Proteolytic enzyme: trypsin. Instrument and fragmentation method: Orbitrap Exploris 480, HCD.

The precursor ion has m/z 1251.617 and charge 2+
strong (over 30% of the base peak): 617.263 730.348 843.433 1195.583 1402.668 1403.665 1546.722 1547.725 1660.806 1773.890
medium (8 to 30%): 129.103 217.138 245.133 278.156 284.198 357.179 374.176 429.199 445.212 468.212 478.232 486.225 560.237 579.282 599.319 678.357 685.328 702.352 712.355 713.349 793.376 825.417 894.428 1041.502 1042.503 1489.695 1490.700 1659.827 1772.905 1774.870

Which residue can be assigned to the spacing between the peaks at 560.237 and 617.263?
Taking the difference yields 57.026, in agreement with glycine (G), residue mass 57.021.

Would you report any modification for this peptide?
No, there is none to report.

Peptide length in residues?
The peptide is 23 residues long.

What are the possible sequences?
MIEADGIILGSPTYFTDVTAEMK
Confidence: 0.99

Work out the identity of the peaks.
278.156: y(2), 478.232: y(4), 579.282: y(5), 678.357: y(6), 793.376: y(7), 894.428: y(8), 1041.502: y(9), 1402.668: y(12), 1489.695: y(13), 1546.722: y(14), 1772.905: y(16), 245.133: b(2), 374.176: b(3), 445.212: b(4), 560.237: b(5), 617.263: b(6), 730.348: b(7), 843.433: b(8), 129.103: y(1)-H2O, 825.417: b(8)-H2O, 217.138: a(2), 702.352: a(7), 284.198: GII internal, 357.179: ADGI internal, 429.199: IEAD internal, 1042.503: y(9) isotope, 1403.665: y(12) isotope, 1490.700: y(13) isotope

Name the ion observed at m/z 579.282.
The peak at m/z 579.282 is y(5): the last 5 residues (TAEMK), charge 1+.

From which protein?
Related to iron-sulfur flavoprotein of Methanosarcina thermophila (MMP0614, Q6LZL1, Methanococcus maripaludis), residues 75 to 97.

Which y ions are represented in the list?
y2, y4, y5, y6, y7, y8, y9, y12, y13, y14 and y16.

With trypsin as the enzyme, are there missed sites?
Missed sites: 0.